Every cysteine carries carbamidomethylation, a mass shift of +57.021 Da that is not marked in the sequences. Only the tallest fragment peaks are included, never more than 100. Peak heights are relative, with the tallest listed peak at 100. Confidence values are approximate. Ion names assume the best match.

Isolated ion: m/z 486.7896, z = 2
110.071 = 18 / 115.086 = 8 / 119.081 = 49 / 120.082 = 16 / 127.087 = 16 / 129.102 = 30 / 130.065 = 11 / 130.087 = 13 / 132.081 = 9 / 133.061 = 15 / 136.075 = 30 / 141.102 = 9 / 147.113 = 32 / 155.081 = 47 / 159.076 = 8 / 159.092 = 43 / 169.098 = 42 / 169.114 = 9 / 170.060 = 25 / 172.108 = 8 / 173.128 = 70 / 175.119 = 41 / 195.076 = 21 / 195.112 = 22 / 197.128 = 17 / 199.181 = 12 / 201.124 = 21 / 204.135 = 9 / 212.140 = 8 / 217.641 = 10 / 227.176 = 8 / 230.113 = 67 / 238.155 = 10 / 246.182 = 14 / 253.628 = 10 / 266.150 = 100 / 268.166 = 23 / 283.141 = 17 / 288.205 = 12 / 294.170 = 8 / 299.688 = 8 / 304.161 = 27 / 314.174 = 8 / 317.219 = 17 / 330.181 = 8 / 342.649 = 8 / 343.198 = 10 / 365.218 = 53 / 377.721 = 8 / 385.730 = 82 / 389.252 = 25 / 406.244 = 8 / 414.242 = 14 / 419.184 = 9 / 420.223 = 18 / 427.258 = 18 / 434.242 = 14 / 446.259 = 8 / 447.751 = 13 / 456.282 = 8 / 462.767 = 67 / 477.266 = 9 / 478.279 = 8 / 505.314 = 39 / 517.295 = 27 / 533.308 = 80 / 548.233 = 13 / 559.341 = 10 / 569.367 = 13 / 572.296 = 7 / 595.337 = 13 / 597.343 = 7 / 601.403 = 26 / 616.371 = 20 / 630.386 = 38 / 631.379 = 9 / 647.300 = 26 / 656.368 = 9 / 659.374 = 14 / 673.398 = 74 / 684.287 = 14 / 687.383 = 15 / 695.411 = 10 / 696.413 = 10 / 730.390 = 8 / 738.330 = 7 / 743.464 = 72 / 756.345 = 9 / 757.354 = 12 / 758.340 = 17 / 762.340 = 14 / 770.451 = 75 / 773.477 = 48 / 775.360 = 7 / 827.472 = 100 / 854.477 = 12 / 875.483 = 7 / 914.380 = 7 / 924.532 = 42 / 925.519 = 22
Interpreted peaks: 743.46 -> y7; 230.11 -> b2; 630.39 -> y6; 147.11 -> y1; 129.10 -> y1-H2O; 517.30 -> y5; 427.26 -> y8-H2O²⁺; 317.22 -> y3; 130.09 -> y1-NH3; 343.20 -> b3; 656.37 -> b6; 204.14 -> y2; 478.28 -> parent-NH3²⁺; 446.26 -> y4; 456.28 -> b4
Leading candidate: TQLLAELGK
Chance of being right: 90%
Other candidates: n/a
Chemical formula: C43H77N11O14 | Error: -0.5 ppm | Bond coverage: 7 of 8 | Protein: Spectrin alpha chain, erythrocytic 1 (Spta1, D4A678) | Location: 1485-1493 | Species: Rattus norvegicus | Residues whose order the peaks leave open: T1-Q2

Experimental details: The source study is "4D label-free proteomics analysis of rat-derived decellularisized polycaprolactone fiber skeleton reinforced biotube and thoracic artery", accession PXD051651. Taxon: Rattus norvegicus. The study profiles the proteins in two decellularized rat-derived scaffolds to judge their capacity to induce vascular regeneration as vascular grafts. It compares a decellularized polycaprolactone fiber skeleton reinforced biotube with decellularized thoracic artery using label-free proteomics. Sample details: material: decellularized polycaprolactone fiber reinforced biotube. Digest: trypsin. Mass spectrometer: Orbitrap Fusion. Fragmentation method: HCD.